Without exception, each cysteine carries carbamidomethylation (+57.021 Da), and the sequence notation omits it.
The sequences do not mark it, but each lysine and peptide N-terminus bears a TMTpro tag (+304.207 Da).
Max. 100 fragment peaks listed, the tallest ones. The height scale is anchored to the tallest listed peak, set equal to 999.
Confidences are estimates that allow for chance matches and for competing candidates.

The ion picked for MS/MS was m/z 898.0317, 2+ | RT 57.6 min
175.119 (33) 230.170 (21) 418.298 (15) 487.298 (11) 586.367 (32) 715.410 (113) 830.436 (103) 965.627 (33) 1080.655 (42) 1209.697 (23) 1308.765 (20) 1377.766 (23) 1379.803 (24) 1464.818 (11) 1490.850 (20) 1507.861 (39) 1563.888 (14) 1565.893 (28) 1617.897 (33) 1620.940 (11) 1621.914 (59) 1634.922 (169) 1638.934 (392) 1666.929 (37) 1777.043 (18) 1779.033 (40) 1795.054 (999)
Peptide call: LKDDEVAQLR (almost certain, 99%)
Mods: only the fixed ones
Elemental formula: C66[13C]14H137N17[15N]4O24
Calculated monoisotopic mass: 1794.0496 Da
Mass error: -0.4 ppm
Share of listed intensity explained: 64%
Species: Rattus norvegicus
Annotated peaks: 175.119: y1; 487.298: y4; 586.367: y5; 715.410: y6; 830.436: y7; 1377.766: y9; 418.298: b1; 965.627: b3; 1080.655: b4; 1209.697: b5; 1308.765: b6; 1379.803: b7; 1507.861: b8; 1620.940: b9; 1795.054: parent

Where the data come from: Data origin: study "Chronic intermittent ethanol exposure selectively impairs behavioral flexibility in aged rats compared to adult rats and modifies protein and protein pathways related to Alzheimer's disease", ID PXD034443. The biological material was derived from Rattus norvegicus. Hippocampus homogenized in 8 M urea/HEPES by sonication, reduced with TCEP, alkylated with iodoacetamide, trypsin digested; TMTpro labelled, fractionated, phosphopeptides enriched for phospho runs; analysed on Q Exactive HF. Sample details: material: hippocampus; time: young adult (8 weeks old at start); tmt mix: ethanol gavage and water gavage rats; fraction: 1. Protease: trypsin. Instrument used: Q Exactive HF.